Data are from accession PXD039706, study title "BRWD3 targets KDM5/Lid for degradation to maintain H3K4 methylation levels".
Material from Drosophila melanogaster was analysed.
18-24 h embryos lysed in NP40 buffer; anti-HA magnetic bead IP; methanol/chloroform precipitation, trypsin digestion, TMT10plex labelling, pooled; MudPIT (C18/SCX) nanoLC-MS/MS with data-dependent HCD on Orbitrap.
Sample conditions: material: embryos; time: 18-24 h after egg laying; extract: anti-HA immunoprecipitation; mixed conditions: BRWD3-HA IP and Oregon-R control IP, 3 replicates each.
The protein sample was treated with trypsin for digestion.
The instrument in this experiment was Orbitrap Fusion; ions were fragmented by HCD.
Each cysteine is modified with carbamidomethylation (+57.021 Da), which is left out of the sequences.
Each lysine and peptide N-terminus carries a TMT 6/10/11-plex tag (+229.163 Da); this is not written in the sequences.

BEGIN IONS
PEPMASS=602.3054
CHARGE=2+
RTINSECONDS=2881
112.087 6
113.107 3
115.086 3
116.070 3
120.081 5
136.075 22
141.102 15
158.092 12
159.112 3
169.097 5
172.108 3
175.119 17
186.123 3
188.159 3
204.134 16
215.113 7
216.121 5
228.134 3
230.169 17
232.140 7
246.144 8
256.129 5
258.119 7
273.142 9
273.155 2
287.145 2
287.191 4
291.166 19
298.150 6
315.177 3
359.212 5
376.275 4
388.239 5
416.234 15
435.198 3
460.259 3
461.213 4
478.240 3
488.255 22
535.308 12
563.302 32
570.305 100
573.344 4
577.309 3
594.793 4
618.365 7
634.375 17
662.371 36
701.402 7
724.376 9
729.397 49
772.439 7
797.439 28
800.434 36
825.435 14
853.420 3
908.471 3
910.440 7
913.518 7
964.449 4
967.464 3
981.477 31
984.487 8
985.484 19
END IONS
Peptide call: GEFVYM[+15.9949]GR [99%]
Modified residues: oxidation on M6 | Molecular formula: C51[13C]4H83N12[15N]O15S | Cleavages seen: 7 of 7 | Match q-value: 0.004 | Protein: Cuticular protein 67B (Cpr67B, Q9VSY0) | Residues: 64-71 | Order not fixed by the main ion series: none
Fragment matches: Imm-R-NH3 (112.087) | Imm-F (120.081) | Imm-Y (136.075) | y1-NH3 (158.092) | y1 (175.119) | y2-NH3 (215.113) | whole tag (230.169) | y2 (232.140) | b1 (287.191) | y3-CH4SO (315.177) | a2 (388.239) | b2 (416.234) | y4-CH4SO (478.240) | a3 (535.308) | b3 (563.302) | precursor-CH4SO++ (570.305) | y5-CH4SO (577.309) | a4 (634.375) | b4 (662.371) | y6-CH4SO (724.376) | a5 (797.439) | b5 (825.435) | y7-CH4SO (853.420) | b6-CH4SO (908.471)